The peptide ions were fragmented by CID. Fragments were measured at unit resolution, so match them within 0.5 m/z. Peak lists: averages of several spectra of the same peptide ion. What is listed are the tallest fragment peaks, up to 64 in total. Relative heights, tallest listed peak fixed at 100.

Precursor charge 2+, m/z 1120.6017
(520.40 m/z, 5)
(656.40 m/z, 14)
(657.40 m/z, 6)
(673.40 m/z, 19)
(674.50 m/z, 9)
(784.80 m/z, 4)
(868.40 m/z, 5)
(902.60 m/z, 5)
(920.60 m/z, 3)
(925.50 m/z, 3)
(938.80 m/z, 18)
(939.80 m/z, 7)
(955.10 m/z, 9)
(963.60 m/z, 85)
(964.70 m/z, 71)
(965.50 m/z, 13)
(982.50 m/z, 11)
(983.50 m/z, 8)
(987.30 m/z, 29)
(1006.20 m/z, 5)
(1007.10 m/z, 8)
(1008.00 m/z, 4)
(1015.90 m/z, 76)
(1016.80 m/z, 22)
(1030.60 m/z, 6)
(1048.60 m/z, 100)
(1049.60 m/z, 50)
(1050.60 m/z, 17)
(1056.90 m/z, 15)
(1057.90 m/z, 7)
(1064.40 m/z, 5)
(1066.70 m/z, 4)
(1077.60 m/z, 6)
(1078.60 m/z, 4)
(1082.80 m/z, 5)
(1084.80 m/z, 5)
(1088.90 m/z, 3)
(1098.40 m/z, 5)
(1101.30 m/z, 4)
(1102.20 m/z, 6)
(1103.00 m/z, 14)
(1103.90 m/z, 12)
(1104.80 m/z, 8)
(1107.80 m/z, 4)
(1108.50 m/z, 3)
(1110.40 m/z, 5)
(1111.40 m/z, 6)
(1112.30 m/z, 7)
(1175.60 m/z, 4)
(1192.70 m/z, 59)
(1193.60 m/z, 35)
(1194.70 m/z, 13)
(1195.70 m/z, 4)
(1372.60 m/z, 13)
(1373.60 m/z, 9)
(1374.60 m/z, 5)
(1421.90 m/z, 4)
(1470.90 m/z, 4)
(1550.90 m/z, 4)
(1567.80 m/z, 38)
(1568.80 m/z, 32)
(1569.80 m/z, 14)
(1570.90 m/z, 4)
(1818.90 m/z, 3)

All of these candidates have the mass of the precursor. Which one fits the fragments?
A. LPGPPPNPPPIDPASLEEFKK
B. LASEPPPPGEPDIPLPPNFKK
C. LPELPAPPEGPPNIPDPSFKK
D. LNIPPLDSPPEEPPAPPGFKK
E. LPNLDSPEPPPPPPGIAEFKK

Pick A, LPGPPPNPPPIDPASLEEFKK. Ion matches (b and y): 14 for A, 3 for B, 5 for C, 6 for D and 5 for E.

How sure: 99%
Matched peaks:
| m/z | ion |
|---|---|
| 1048.60 | y9 |
| 1015.90 | y19++ |
| 1192.70 | b12 |
| 1049.60 | y9 isotope |
| 1567.80 | y14 |
| 1193.60 | b12 isotope |
| 1568.80 | y14 isotope |
| 987.30 | y18++ |
| 673.40 | b7 |
| 938.80 | y17++ |
| 656.40 | b7-NH3 |
| 674.50 | b7 isotope |
| 1077.60 | b11 |
| 1030.60 | y9-H2O |
| 657.40 | b7-NH3 isotope |
| 1078.60 | b11 isotope |
| 1470.90 | y13 |
| 1550.90 | y14-NH3 |
| 1175.60 | b12-NH3 |
| 1818.90 | b18 |